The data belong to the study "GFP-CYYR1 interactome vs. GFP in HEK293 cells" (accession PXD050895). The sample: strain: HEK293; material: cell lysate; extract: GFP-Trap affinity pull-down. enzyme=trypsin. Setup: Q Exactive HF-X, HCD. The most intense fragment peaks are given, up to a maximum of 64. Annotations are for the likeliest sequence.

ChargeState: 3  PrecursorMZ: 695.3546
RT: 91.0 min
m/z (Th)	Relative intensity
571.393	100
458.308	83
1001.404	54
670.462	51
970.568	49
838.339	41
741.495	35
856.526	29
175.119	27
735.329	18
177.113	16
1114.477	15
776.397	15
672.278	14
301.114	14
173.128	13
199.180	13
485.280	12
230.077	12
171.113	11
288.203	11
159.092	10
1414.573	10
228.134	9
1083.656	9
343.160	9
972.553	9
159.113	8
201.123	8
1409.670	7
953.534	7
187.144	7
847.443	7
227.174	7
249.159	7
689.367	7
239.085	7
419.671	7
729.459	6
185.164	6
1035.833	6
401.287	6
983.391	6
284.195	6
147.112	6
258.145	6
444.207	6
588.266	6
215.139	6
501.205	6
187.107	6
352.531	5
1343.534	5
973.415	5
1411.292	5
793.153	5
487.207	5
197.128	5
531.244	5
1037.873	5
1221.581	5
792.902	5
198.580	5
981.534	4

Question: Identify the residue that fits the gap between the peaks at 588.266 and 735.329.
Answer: The match is phenylalanine (F): gap 147.063, residue mass 147.068.

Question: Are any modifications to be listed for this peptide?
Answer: None to report.

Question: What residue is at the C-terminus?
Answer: Arginine, symbol R.

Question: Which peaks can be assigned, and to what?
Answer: y_1 = 175.12, y_2 = 288.20, y_3 = 401.29, y_4 = 458.31, y_5 = 571.39, y_6 = 670.46, y_7 = 741.50, y_8 = 856.53, y_9 = 970.57, y_10 = 1083.66, b_4 = 444.21, b_5 = 531.24, b_6 = 588.27, b_7 = 735.33, b_8 = 838.34, b_8^2+ = 419.67, b_9 = 1001.40, b_9^2+ = 501.21, b_10 = 1114.48, b_12^2+ = 672.28, b_13 = 1414.57, y_9-NH3 = 953.53, y_16-H2O^2+ = 847.44, b_9-H2O = 983.39, AV internal = 171.11, IL-CO internal = 199.18, IL internal = 227.17, LN internal = 228.13, ND internal = 230.08, AVL internal = 284.20, NDA internal = 301.11, LND internal = 343.16

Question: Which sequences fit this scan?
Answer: KDEASGFCYLNDAVLGILR
ID confidence: 0.99

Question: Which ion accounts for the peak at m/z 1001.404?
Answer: That peak, m/z 1001.404, is b_9: the first 9 residues (KDEASGFCY), charge 1+.

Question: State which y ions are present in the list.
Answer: y1, y2, y3, y4, y5, y6, y7, y8, y9 and y10.